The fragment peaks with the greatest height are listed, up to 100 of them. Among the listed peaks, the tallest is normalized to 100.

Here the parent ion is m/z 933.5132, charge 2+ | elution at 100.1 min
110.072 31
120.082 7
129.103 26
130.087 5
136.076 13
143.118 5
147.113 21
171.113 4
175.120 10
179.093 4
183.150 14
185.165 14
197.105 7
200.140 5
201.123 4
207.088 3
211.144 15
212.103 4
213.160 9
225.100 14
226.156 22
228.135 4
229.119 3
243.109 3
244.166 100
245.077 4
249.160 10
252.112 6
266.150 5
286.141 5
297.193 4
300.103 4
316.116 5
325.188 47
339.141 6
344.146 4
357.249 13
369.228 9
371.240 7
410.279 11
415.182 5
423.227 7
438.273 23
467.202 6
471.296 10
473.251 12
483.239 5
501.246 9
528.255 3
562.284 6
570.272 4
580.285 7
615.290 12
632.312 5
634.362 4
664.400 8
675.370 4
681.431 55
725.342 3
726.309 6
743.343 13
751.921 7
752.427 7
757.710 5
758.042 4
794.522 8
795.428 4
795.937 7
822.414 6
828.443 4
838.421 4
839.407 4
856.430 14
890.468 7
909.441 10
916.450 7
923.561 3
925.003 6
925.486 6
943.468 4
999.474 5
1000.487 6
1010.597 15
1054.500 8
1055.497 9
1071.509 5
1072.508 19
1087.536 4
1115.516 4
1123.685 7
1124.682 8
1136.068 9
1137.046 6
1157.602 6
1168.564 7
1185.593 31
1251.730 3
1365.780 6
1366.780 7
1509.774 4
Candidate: YLSHNQLSEIPLNLPK (99%)
Modified residues: none | Calculated monoisotopic mass: 1865.0047 Da | Matched intensity: 74% | Backbone bonds with an ion: 13 of 15 | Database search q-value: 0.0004 | Source protein: Asporin (ASPN, Q9BXN1) | Position in protein: 156-171
Annotation:
147.113 y1
244.166 y2
357.249 y3
471.296 y4
681.431 y6
794.522 y7
923.561 y8
1010.597 y9
1123.685 y10
1251.730 y11
1365.780 y12
751.921 y13²⁺
795.428 y14²⁺
501.246 b4
615.290 b5
743.343 b6
856.430 b7
943.468 b8
1072.508 b9
1185.593 b10
1509.774 b13
129.103 y1-H2O
130.087 y1-NH3
226.156 y2-H2O
664.400 y6-NH3
483.239 b4-H2O
725.342 b6-H2O
838.421 b7-H2O
839.407 b7-NH3
1054.500 b9-H2O
1055.497 b9-NH3
1168.564 b10-NH3
249.160 a2
473.251 a4
828.443 a7
1157.602 a10
925.003 precursor-NH3²⁺
183.150 internal IP-CO
197.105 internal SH-CO
200.140 internal LN-CO
201.123 internal LS
207.088 internal SH-H2O
211.144 internal IP
225.100 internal SH
228.135 internal LN
243.109 internal NQ
252.112 internal HN
325.188 internal PLN
339.141 internal SHN
438.273 internal IPLN
467.202 internal SHNQ
110.072 imm(H)
136.076 imm(Y)
752.427 y13²⁺ 13C
1124.682 y10 13C
1366.780 y12 13C

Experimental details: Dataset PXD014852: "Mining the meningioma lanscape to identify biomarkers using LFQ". Sample: Homo sapiens. Conditions of this sample: material: brain tumor tissue; clinical group: meningioma. The digest was prepared with trypsin. MS instrument: Q Exactive | fragmentation: HCD.